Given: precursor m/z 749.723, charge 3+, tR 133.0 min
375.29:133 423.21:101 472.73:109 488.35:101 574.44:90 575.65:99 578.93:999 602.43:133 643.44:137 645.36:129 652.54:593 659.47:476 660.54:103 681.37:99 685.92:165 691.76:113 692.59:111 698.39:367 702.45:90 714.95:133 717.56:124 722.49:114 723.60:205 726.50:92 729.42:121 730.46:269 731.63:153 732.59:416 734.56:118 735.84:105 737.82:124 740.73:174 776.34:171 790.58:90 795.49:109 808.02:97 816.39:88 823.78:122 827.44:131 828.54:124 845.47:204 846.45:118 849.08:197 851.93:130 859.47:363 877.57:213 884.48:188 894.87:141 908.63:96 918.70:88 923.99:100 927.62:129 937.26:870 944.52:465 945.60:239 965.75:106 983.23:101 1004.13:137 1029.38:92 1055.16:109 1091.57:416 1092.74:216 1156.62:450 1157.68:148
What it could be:
1. LQGDANVFVFPSLEAGNIGYK(+8) (fair, 80%)
2. IQGDANVFVFPSLEAGNIGYK(+8) (speculative, 15%)
The sequence fits with Ile and with Leu.
Fragment matches (top candidate): 375.29 -> y3, 488.35 -> y4, 602.43 -> y5, 659.47 -> y6, 730.46 -> y7, 859.47 -> y8, 1156.62 -> y11, 578.93 -> y11^2+, 652.54 -> y12^2+, 698.39 -> b7, 845.47 -> b8, 944.52 -> b9, 1091.57 -> b10, 937.26 -> b18^2+, 965.75 -> b19^2+, 681.37 -> b7-NH3, 827.44 -> b8-H2O, 660.54 -> y6 13C, 731.63 -> y7 13C, 846.45 -> b8 13C, 945.60 -> b9 13C, 1092.74 -> b10 13C, 1157.68 -> y11 13C

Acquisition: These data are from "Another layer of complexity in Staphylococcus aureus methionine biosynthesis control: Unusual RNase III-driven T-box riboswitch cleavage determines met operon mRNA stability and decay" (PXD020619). Derived from Staphylococcus aureus subsp. aureus str. Newman. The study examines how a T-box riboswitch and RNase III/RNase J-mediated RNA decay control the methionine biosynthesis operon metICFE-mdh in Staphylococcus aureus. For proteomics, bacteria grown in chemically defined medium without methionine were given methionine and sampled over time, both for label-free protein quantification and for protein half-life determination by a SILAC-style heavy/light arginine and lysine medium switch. Digested with trypsin. Spectra were acquired by CID fragmentation. Fragments were measured at unit resolution, so match them within 0.5 m/z.